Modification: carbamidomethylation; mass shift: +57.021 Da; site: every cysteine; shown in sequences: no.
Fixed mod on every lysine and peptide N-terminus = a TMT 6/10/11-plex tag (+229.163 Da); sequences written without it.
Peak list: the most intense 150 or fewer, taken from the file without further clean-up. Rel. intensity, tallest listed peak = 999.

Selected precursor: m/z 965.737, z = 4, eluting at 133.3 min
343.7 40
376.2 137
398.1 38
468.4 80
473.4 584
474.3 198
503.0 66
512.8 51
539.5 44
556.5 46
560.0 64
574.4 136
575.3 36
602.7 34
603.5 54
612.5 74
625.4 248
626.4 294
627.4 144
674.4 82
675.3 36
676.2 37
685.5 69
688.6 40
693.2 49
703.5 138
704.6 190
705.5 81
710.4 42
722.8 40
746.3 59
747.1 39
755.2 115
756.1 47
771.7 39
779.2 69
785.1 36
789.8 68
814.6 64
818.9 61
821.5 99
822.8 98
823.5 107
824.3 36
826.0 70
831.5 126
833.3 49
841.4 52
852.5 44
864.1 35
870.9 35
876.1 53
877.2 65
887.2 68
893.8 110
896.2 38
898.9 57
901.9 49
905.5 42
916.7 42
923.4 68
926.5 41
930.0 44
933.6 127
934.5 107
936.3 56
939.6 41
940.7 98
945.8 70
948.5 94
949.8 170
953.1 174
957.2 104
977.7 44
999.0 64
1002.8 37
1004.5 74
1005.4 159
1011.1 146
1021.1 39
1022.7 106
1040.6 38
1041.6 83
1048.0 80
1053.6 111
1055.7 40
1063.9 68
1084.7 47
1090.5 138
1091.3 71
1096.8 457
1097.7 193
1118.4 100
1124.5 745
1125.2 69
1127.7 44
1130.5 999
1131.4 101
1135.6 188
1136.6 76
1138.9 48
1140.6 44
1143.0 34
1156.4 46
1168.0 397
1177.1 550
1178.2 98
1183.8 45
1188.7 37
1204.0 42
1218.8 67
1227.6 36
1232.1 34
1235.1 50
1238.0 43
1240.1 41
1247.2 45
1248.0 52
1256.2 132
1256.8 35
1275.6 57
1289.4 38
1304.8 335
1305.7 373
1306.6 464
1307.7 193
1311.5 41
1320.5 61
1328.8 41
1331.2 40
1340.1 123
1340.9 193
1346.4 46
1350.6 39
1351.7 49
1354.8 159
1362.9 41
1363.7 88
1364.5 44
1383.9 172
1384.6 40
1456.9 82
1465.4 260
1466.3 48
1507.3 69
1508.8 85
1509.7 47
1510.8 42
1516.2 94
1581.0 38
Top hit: no reliable match
Precursor neutral mass: 3858.919 Da

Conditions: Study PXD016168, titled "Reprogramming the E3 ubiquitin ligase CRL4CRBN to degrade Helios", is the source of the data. Source species: Homo sapiens. Enzymatic digestion was performed using trypsin. Setup: Orbitrap Fusion Lumos, CID. Fragment m/z values are accurate only to about 0.5.